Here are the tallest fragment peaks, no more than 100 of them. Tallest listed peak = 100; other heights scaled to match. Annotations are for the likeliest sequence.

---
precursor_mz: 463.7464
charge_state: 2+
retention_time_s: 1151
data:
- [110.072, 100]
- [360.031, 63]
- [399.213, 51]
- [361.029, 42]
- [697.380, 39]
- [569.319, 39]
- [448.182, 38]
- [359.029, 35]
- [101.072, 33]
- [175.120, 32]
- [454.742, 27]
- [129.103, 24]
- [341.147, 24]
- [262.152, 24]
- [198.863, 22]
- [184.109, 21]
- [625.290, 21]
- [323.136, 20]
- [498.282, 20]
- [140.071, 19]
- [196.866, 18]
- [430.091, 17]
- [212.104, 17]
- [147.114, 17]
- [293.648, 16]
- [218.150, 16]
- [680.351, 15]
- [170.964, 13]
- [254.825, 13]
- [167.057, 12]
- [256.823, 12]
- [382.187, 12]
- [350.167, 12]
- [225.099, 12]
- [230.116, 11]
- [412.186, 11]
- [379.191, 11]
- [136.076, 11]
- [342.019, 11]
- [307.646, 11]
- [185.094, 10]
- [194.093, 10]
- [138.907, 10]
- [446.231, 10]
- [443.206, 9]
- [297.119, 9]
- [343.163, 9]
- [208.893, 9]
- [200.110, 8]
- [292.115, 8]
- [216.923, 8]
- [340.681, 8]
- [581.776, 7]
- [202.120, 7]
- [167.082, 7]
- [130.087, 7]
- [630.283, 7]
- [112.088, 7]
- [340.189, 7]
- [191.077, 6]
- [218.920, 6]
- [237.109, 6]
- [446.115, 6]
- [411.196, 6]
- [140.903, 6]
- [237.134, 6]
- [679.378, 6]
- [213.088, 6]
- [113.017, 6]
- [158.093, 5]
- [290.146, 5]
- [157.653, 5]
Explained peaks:
- y1, 175.120
- y2, 262.152
- y3, 399.213
- y4, 498.282
- y5, 569.319
- y6, 697.380
- b2, 230.116
- y1-NH3, 158.093
- y3-NH3, 382.187
- y6-NH3, 680.351
- y6-H2O²⁺, 340.189
- y6-NH3²⁺, 340.681
- b2-H2O, 212.104
- b2-NH3, 213.088
- b3-NH3, 341.147
- b4-NH3, 412.186
- a1, 101.072
- a2, 202.120
- parent-H2O²⁺, 454.742
- int. HS, 225.099
- int. VH, 237.134
- Imm-H, 110.072
- Imm-R-NH3, 112.088
Hits: {"QTQAVHSR": "confident"}
Modifications: none
Chemical formula: C37H63N15O13
Mass error: +5.7 ppm
Explained intensity: 43%
Backbone bonds with an ion: 6 of 7
Source protein: Protein transport protein SSO2 (SSO2, Q59YF0)
Protein's organism: Candida albicans
Neutral mass: 925.478 Da
Order not fixed by the main ion series: Q1-T2

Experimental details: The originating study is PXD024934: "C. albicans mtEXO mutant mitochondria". Sample organism: Candida albicans. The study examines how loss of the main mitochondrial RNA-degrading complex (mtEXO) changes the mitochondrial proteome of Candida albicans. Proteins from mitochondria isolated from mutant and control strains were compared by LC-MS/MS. Sample details: material: isolated mitochondria; extract: FASP trypsin digest. Peptides were generated by digestion with trypsin. Data were collected with HCD fragmentation on LTQ Orbitrap Elite.